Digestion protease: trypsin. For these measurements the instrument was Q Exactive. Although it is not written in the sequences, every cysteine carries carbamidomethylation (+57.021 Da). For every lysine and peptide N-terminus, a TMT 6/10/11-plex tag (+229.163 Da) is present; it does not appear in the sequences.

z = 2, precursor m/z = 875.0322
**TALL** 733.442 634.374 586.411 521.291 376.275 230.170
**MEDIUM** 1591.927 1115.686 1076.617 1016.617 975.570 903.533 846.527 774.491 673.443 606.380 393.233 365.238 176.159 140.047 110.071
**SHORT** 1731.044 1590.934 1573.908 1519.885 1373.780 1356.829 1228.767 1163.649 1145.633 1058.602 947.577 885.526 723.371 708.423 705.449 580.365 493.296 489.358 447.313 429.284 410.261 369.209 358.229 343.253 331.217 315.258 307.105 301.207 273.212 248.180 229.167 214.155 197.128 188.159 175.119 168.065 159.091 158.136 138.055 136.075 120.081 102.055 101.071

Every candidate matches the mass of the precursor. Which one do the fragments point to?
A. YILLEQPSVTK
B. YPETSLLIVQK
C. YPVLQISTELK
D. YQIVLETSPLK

Candidate D.

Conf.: almost certain, 99%
Explained peaks: immonium Q = 101.071 | immonium E = 102.055 | immonium Y = 136.075 | whole tag = 230.170 | a1 = 365.238 | y1 = 376.275 | b1 = 393.233 | y2 = 489.358 | a2 = 493.296 | b2 = 521.291 | y3 = 586.411 | a3 = 606.380 | b3 = 634.374 | y4 = 673.443 | a4 = 705.449 | b4 = 733.442 | y5 = 774.491 | b5 = 846.527 | y6-H2O = 885.526 | y6 = 903.533 | a6 = 947.577 | b6 = 975.570 | y7 = 1016.617 | b7-H2O = 1058.602 | b7 = 1076.617 | y8 = 1115.686 | b8-H2O = 1145.633 | b8 = 1163.649 | y9 = 1228.767 | y10 = 1356.829 | b10 = 1373.780